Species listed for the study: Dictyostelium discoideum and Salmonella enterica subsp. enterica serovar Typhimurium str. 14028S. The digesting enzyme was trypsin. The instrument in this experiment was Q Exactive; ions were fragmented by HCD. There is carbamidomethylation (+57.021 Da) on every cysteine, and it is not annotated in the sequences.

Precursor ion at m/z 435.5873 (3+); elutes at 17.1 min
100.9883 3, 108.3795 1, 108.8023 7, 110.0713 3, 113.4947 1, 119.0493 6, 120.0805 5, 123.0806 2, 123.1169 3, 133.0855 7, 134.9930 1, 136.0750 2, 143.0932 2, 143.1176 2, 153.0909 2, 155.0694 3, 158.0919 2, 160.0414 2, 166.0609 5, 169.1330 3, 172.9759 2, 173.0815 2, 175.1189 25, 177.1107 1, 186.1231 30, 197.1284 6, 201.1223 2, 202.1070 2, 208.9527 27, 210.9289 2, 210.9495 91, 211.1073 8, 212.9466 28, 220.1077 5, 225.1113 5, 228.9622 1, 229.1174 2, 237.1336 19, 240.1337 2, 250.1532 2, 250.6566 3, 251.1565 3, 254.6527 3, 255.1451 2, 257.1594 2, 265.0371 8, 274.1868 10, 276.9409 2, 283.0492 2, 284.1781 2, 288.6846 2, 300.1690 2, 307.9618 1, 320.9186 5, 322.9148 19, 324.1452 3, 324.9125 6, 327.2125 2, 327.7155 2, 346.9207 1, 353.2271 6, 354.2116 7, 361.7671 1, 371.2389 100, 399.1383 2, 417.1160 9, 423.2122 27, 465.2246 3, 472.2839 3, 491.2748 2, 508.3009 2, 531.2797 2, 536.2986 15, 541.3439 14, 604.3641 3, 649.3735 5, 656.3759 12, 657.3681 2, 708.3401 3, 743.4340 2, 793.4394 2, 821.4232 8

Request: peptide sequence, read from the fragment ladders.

The neutral mass of the precursor (m/z 435.5873, 3+) is 1303.740 Da.

y-ion ladder, read starting at the C-terminus, from H2O plus a proton (19.018):
y1 175.1189: +156.1011 = R
y2 274.1868: +99.0679 = V
y3 371.2389: +97.0521 = P
y5 541.3439: +170.1050 = a gap (could be A + V, or G + L/I, in either order)
y6 656.3759: +115.0320 = D
Subtract the last y ion from the whole peptide (MH+): 648.37 = residues not identified by this step

In the b series, reading runs from the N-terminus and begins at a proton (1.007):
b2 237.1336: +236.1263 = a gap (could be H + V, in either order)
b3 423.2122: +186.0786 = W
b4 536.2986: +113.0864 = L/I
b5 649.3735: +113.0749 = L/I
b7 821.4232: +172.0497 = a gap (could be D + G, in either order)

Between the cleavages of b 821.4232 and y 541.3439, by the precursor mass: 57.01 = G
Between the cleavages of b 821.4232 and y 371.2389, by the precursor mass: 113.09 = L/I

Result: [gap 236.1263]WLLDGLPVR, incomplete where a mass is shown. L = Leu or Ile.

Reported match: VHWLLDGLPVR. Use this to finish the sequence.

236.1263 = VH (calculated 236.127)
Whole peptide: calculated 1303.740 Da, measured 1303.740.

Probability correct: 99%
Identified fragments: 110.0713 = imm H; 158.0919 = y1-NH3; 169.1330 = int. PV-CO; 175.1189 = y1; 186.1231 = y3++; 197.1284 = int. PV; 201.1223 = int. LD-CO; 229.1174 = int. LD; 237.1336 = b2; 257.1594 = y2-NH3; 274.1868 = y2; 300.1690 = int. WL; 324.1452 = int. HW; 353.2271 = y3-H2O; 354.2116 = y3-NH3; 371.2389 = y3; 423.2122 = b3; 508.3009 = a4; 536.2986 = b4; 541.3439 = y5; 649.3735 = b5; 656.3759 = y6; 821.4232 = b7